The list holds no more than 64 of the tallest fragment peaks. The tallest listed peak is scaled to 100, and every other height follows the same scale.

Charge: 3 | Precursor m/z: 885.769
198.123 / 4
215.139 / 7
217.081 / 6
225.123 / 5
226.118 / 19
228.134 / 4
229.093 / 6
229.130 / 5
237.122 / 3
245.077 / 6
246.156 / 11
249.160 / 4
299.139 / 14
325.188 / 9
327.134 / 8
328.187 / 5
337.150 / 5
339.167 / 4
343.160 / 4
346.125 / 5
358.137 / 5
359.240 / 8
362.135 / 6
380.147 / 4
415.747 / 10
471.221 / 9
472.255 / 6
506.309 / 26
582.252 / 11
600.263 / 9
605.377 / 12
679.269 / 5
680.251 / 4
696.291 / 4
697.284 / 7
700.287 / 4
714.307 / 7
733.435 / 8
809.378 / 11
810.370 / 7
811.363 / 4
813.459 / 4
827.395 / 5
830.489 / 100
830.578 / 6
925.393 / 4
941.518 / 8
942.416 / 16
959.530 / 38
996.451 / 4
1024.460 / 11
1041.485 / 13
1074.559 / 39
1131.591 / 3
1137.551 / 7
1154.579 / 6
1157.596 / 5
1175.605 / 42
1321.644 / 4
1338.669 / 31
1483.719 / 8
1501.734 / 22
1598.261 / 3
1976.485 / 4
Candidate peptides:
1) ELNNENIDVIYYTDEPQVFIAR (confidence 99%)
Elemental formula: C119H179N29O40 | Calculated monoisotopic mass: 2654.2864 Da | Intensity explained: 93% | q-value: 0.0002 | From protein: Transcription termination/antitermination protein NusA (nusA, Q8KFT2) | Residues: 309-330 | Species: Chlorobaculum tepidum | Residues whose order the peaks leave open: E1-N4, A21-R22
Peaks accounted for: 198.123: internal PQ-CO, 215.139: a(2), 217.081: internal TD, 225.123: b(2)-H2O, 226.118: internal PQ, 228.134: internal LN, 229.093: internal NN, 229.130: y(2)-NH3, 245.077: internal DE, 246.156: y(2), 299.139: internal YY-CO, 325.188: internal PQV, 327.134: internal YY, 328.187: internal IDV, 339.167: b(3)-H2O, 343.160: internal NID, 346.125: internal TDE, 358.137: internal NNE, 359.240: y(3), 362.135: internal YTD-H2O, 380.147: internal YTD, 415.747: y(7) 2+, 471.221: b(4), 472.255: internal PQVF, 506.309: y(4), 582.252: b(5)-H2O, 600.263: b(5), 605.377: y(5), 696.291: b(6)-H2O, 697.284: b(6)-NH3, 714.307: b(6), 733.435: y(6), 809.378: b(7)-H2O, 810.370: b(7)-NH3, 813.459: y(7)-NH3, 827.395: b(7), 830.489: y(7), 925.393: b(8)-NH3, 941.518: y(8)-H2O, 942.416: b(8), 959.530: y(8), 1024.460: b(9)-NH3, 1041.485: b(9), 1074.559: y(9), 1137.551: b(10)-NH3, 1154.579: b(10), 1157.596: y(10)-H2O, 1175.605: y(10), 1321.644: y(11)-NH3, 1338.669: y(11), 1483.719: y(12)-H2O, 1501.734: y(12)

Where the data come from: Taxonomy: Chlorobaculum tepidum TLS. Recorded for this sample: material: extracellular sulfur globules; time: 40 hours post incubation. Digest: trypsin. Peptide fragmentation: HCD.